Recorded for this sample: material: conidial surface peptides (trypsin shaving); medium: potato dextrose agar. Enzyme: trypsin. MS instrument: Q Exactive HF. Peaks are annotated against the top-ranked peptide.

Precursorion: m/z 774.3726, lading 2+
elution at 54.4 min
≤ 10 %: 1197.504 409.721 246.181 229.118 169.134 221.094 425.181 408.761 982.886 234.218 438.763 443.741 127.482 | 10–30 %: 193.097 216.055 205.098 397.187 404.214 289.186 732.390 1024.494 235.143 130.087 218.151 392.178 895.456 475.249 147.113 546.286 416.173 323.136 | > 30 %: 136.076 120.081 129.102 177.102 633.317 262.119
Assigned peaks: 147.113 (y_1) | 218.151 (y_2) | 289.186 (y_3) | 404.214 (y_4) | 475.249 (y_5) | 546.286 (y_6) | 633.317 (y_7) | 732.390 (y_8) | 895.456 (y_9) | 1024.494 (y_10) | 205.098 (b_2) | 262.119 (b_3) | 425.181 (b_4) | 129.102 (y_1-H2O) | 130.087 (y_1-NH3) | 177.102 (a_2) | 397.187 (a_4) | 193.097 (int(GY-CO)) | 221.094 (int(GY)) | 229.118 (int(VE)) | 120.081 (F immonium) | 136.076 (Y immonium)
Shortlist:
1. GFGYVEYVSAADAAK - confident, 99%
Formula: C71H102N16O23 | Monoisotopic mass: 1546.7304 Da | Cleavages seen: 13 of 14 | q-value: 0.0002 | Observed mass: 1546.731 Da | Residues whose order the peaks leave open: G1-F2